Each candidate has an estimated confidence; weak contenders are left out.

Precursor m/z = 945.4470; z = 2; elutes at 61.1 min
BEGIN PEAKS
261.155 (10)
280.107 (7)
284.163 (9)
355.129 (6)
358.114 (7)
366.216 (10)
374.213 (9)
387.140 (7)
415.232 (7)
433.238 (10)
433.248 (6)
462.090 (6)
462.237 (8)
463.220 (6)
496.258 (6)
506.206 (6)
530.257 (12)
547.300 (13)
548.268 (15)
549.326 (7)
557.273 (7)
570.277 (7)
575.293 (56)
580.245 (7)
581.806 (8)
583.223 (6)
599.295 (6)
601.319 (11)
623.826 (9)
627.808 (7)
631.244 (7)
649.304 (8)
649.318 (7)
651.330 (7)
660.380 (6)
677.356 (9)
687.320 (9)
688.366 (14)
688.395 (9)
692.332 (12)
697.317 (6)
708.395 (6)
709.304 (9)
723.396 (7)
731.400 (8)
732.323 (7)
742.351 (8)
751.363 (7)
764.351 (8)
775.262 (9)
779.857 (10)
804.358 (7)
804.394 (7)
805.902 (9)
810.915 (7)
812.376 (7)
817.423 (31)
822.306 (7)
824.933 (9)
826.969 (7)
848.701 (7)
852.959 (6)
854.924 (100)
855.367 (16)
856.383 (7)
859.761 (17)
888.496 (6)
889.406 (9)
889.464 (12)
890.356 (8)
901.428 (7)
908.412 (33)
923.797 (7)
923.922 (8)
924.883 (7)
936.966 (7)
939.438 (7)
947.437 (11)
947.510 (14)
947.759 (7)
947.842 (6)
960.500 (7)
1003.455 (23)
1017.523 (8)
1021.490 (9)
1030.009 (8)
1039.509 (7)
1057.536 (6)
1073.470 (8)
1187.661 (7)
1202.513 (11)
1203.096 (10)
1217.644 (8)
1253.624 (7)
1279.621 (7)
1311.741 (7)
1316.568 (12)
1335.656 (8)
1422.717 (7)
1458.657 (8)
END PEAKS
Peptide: ILGN(-nh3)GHLEAFC(cam)FDTAGGK 35%; or none of these 65%
Observed mass: 1888.879 Da
Peak identities: y3+ = 261.155, y5-H2O+ = 415.232, y5+ = 433.238, y6-H2O+ = 530.257, a6+ = 547.300, y6+ = 548.268, b6+ = 575.293, y12-H2O++ = 649.304, b14++ = 779.857, b8+ = 817.423, y8+ = 855.367, b10-H2O+ = 1017.523, y10+ = 1073.470, y11+ = 1202.513

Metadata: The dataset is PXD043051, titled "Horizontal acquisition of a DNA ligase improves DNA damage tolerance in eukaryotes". The sample comes from Adineta vaga. Digestion enzyme: trypsin. Data were collected on timsTOF Pro.